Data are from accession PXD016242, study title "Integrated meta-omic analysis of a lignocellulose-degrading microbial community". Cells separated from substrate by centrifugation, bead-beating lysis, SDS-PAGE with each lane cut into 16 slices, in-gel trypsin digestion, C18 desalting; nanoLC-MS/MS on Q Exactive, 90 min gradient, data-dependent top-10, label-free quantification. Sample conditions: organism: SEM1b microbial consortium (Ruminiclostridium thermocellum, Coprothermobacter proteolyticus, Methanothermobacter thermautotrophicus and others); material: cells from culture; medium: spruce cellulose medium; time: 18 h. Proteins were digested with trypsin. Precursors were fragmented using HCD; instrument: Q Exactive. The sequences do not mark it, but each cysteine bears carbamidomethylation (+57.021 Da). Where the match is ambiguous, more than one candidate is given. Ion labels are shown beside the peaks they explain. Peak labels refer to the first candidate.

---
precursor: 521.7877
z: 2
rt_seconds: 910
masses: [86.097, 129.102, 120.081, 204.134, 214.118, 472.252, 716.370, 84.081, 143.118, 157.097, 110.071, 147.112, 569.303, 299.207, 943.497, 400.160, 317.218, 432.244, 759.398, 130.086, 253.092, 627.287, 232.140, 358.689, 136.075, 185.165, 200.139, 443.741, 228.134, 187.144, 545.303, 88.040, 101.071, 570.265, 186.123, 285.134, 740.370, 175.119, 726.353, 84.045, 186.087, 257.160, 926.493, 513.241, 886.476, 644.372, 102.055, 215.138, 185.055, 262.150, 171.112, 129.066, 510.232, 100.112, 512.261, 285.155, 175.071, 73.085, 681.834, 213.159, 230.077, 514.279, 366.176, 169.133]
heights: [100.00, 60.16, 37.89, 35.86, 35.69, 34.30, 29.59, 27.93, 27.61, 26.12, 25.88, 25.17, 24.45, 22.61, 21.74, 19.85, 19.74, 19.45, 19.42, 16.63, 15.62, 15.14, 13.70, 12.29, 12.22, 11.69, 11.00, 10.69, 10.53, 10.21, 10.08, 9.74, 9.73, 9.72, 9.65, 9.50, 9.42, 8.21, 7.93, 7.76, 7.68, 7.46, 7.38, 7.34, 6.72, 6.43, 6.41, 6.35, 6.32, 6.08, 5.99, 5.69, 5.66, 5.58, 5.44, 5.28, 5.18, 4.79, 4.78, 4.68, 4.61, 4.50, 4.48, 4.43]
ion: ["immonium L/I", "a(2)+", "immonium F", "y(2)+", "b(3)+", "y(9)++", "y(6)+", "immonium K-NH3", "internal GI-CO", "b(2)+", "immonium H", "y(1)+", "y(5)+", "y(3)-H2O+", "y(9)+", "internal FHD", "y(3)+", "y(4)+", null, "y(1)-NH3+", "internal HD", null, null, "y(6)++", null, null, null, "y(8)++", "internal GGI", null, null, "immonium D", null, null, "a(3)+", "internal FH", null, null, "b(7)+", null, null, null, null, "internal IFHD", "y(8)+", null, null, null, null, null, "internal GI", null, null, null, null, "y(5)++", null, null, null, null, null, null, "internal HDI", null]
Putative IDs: {"VGGIFHDIGK": "99%"}
Modifications: none | Elemental formula: C48H75N13O13 | Monoisotopic mass: 1041.5607 Da | Mass error: +0.1 ppm | Explained intensity: 74% | From protein: Stage 0 sporulation protein A homolog (Cthe_0725, A3DDD1) | Precursor neutral mass: 1041.561 Da